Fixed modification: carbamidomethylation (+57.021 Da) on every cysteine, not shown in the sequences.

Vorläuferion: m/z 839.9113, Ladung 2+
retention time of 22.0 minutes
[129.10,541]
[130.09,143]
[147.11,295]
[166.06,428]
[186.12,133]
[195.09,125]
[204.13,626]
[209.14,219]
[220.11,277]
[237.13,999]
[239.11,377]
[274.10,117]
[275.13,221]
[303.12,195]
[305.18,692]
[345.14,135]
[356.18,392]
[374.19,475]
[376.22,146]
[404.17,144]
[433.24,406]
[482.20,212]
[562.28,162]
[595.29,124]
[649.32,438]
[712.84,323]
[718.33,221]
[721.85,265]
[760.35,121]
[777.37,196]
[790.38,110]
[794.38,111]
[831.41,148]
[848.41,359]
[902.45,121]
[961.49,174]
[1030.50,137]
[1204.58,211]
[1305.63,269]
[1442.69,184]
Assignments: y1-H2O 129.10, y1-NH3 130.09, y1 147.11, y2-H2O 186.12, y2 204.13, a2 209.14, b2 237.13, internal HT 239.11, internal SEG 274.10, internal HH 275.13, y3 305.18, internal TNE 345.14, b3-H2O 356.18, b3 374.19, y4 376.22, y5 433.24, internal HTNE 482.20, y6 562.28, y7 649.32, y14-H2O^2 712.84, b6 718.33, y14^2 721.85, y8-NH3 760.35, y8 777.37, y15^2 790.38, b7 831.41, y9 848.41, b8 902.45, y10 961.49, b9 1030.50, y12 1204.58, y13 1305.63, y14 1442.69
Proposed sequence: VHHTNEIAQSEGATGK (prob. 99%)
Mass error: +0.6 ppm

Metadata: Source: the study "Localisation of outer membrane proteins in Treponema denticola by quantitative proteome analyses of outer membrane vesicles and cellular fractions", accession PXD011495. Organism(s): Treponema denticola ATCC 35405. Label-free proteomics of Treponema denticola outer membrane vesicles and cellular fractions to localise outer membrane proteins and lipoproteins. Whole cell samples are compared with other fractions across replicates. Conditions of this sample: strain: ATCC 35405. Cleavage enzyme: trypsin. For these measurements the instrument was Q Exactive and fragmentation was done by HCD.